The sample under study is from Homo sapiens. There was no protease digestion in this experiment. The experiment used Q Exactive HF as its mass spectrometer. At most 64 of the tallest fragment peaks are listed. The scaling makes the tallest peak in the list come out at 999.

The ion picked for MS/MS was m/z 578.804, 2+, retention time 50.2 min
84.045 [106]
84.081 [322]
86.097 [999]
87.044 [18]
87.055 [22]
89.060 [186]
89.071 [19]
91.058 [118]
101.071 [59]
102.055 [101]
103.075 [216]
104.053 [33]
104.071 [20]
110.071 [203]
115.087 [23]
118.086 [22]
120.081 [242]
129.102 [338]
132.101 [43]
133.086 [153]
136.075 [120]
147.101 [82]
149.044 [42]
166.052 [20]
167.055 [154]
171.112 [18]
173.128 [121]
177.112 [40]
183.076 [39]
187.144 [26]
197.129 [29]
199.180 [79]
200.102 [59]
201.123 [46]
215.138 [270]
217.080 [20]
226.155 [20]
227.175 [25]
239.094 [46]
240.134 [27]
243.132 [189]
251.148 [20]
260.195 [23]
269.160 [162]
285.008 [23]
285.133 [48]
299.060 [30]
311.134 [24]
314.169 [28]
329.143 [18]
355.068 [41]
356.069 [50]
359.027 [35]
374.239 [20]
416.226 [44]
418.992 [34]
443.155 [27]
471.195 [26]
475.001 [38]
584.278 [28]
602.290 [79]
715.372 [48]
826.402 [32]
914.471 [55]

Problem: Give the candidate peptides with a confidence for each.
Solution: LEAQLGEFHL (confidence 99%)

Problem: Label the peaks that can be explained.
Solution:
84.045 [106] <imm E-H2O>
84.081 [322] <unknown>
86.097 [999] <imm L/I>
87.044 [18] <unknown>
87.055 [22] <unknown>
89.060 [186] <unknown>
89.071 [19] <unknown>
91.058 [118] <unknown>
101.071 [59] <imm Q>
102.055 [101] <imm E>
103.075 [216] <unknown>
104.053 [33] <unknown>
104.071 [20] <unknown>
110.071 [203] <imm H>
115.087 [23] <unknown>
118.086 [22] <unknown>
120.081 [242] <imm F>
129.102 [338] <unknown>
132.101 [43] <y1>
133.086 [153] <unknown>
136.075 [120] <unknown>
147.101 [82] <unknown>
149.044 [42] <unknown>
166.052 [20] <unknown>
167.055 [154] <unknown>
171.112 [18] <internal-LG>
173.128 [121] <unknown>
177.112 [40] <unknown>
183.076 [39] <unknown>
187.144 [26] <unknown>
197.129 [29] <unknown>
199.180 [79] <unknown>
200.102 [59] <internal-AQ>
201.123 [46] <unknown>
215.138 [270] <a2>
217.080 [20] <unknown>
226.155 [20] <unknown>
227.175 [25] <unknown>
239.094 [46] <unknown>
240.134 [27] <unknown>
243.132 [189] <b2>
251.148 [20] <y2-H2O>
260.195 [23] <unknown>
269.160 [162] <y2>
285.008 [23] <unknown>
285.133 [48] <internal-FH>
299.060 [30] <unknown>
311.134 [24] <internal-EAQ-H2O>
314.169 [28] <b3>
329.143 [18] <internal-EAQ>
355.068 [41] <unknown>
356.069 [50] <unknown>
359.027 [35] <unknown>
374.239 [20] <unknown>
416.226 [44] <y3>
418.992 [34] <unknown>
443.155 [27] <unknown>
471.195 [26] <internal-GEFH>
475.001 [38] <unknown>
584.278 [28] <y5-H2O>
602.290 [79] <y5>
715.372 [48] <y6>
826.402 [32] <y7-NH3>
914.471 [55] <y8>